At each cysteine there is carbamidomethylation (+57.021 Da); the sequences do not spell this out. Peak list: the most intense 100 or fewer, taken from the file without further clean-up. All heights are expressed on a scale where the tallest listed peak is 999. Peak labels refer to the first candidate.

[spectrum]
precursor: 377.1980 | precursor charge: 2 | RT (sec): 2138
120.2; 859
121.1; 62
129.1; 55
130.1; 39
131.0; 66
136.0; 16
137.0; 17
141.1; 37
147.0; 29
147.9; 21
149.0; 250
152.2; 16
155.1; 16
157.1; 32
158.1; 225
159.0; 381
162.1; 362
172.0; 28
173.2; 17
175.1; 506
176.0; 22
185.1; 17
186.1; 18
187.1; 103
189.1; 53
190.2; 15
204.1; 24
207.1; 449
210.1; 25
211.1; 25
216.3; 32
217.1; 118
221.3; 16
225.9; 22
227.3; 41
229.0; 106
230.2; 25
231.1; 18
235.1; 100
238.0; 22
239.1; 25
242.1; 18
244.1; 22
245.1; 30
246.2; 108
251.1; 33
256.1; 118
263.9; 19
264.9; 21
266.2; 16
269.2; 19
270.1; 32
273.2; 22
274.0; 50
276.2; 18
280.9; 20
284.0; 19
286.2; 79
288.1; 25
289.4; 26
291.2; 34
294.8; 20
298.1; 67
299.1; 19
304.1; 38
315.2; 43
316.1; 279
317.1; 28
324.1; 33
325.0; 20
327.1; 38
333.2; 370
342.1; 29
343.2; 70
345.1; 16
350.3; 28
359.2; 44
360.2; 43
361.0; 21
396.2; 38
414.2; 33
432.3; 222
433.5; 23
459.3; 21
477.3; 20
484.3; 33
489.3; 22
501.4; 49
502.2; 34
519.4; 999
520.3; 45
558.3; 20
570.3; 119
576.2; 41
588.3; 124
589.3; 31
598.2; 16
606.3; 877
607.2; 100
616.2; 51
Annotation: y5 = 519.4, y6 = 606.3, y1 = 175.1, a2 = 207.1, y3 = 333.2, y3-NH3 = 316.1, y1-NH3 = 158.1, y4 = 432.3, y6-H2O = 588.3, b2-H2O = 217.1, y2 = 246.2, y2-NH3 = 229.0, b2 = 235.1, y6 isotope = 607.2, y5 isotope = 520.3, y3-H2O = 315.2, b3-H2O = 304.1, y4-H2O = 414.2, y1-H2O = 157.1
Proposed sequence: FSSVSAR
Conf.: 0.99
Modifications: none
Chemical formula: C32H52N10O11
Backbone bonds with an ion: 6 of 6
Taxon: Solanum lycopersicum

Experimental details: Species: Solanum lycopersicum. Sample conditions: strain: Micro-Tom; material: fruit plastoglobules. The proteins had been digested by trypsin. Measurements were performed with Orbitrap Exploris 480 as the instrument. Fragment masses are of low resolution, good to about 0.5 m/z.